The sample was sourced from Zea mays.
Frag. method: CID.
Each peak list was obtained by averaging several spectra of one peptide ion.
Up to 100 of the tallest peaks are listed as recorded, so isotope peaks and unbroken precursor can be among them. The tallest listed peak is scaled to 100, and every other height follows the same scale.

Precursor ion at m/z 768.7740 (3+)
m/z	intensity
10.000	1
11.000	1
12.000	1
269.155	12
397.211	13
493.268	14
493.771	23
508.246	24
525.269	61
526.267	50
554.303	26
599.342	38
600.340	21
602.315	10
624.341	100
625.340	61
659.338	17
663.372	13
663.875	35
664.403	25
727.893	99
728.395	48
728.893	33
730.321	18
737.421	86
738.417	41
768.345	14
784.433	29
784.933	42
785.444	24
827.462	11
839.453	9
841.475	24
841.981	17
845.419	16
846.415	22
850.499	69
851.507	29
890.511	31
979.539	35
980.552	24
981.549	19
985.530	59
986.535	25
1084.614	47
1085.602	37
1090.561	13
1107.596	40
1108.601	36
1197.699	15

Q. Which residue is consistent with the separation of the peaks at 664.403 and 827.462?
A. The step is 163.059; tyrosine (Y) has residue mass 163.063 and matches it.

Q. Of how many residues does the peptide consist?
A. A total of 20 residues.

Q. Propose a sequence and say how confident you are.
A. RPIPSIYSAVLQELLVQQHL
ID confidence: firm

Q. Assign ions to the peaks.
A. 269.155 [y(2)+] | 397.211 [y(3)+] | 493.268 [b(9)++] | 508.246 [y(4)-NH3+] | 525.269 [y(4)+] | 554.303 [y(9)++] | 599.342 [b(11)++] | 624.341 [y(5)+] | 625.340 [y(5)+ M+1] | 663.372 [b(12)++] | 664.403 [b(6)+] | 727.893 [b(13)++] | 728.395 [b(13)++ M+1] | 728.893 [b(13)++ M+2] | 737.421 [y(6)+] | 738.417 [y(6)+ M+1] | 784.433 [b(14)++] | 784.933 [b(14)++ M+1] | 785.444 [b(14)++ M+2] | 827.462 [b(7)+] | 850.499 [y(7)+] | 851.507 [y(7)+ M+1] | 890.511 [b(16)++] | 979.539 [y(8)+] | 980.552 [y(8)+ M+1] | 981.549 [y(8)+ M+2] | 985.530 [b(9)+] | 986.535 [b(9)+ M+1] | 1090.561 [y(9)-NH3+] | 1107.596 [y(9)+] | 1108.601 [y(9)+ M+1]

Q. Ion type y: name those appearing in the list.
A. y2, y3, y4, y5, y6, y7, y8 and y9.